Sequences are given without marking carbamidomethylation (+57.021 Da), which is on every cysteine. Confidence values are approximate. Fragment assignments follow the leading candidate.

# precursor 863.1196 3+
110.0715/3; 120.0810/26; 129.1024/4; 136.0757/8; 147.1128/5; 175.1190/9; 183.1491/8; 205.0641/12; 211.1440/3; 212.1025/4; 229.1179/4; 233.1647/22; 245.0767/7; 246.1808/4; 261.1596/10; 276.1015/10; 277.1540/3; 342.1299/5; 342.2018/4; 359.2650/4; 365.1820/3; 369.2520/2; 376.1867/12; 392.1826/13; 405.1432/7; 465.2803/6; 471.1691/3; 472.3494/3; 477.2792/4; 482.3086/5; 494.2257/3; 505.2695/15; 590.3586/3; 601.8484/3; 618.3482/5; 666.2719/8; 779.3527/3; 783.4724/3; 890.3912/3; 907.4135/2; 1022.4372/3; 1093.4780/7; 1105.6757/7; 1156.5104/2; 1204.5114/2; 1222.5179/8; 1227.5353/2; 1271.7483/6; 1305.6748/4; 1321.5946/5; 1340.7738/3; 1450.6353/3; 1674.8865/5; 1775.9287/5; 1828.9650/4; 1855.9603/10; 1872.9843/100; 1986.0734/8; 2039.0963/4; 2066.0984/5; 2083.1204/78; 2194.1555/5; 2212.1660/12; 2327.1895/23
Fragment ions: 1872.9843 [y17] | 2083.1204 [y19] | 120.0810 [F immonium] | 2327.1895 [y21] | 233.1647 [a2] | 2212.1660 [y20] | 376.1867 [b3] | 261.1596 [b2] | 1855.9603 [y17-NH3] | 175.1190 [y1] | 1986.0734 [y18] | 183.1491 [int(PI-CO)] | 245.0767 [int(DE)] | 465.2803 [y4-NH3] | 482.3086 [y4] | 1775.9287 [y16] | 2194.1555 [y20-H2O] | 1674.8865 [y15] | 342.1299 [int(DEP)] | 2066.0984 [y19-NH3] | 229.1179 [int(LD)] | 1305.6748 [y11] | 211.1440 [int(PI)] | 110.0715 [H immonium]
Call: FLDEPIPTGGVRPQMTHTQPPIR
Est. probability: 0.90
Modified residues: none
Chemical formula: C115H183N33O33S
Precursor mass error: -0.3 ppm
Share of listed intensity explained: 66%
Backbone bonds with an ion: 10 of 22
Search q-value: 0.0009
Observed mass: 2586.337 Da

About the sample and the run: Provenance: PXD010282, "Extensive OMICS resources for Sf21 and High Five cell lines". Species listed for the study: Spodoptera frugiperda and Trichoplusia ni. Digestion of the proteins employed trypsin. Note that fragments of known charge are reported as if singly charged.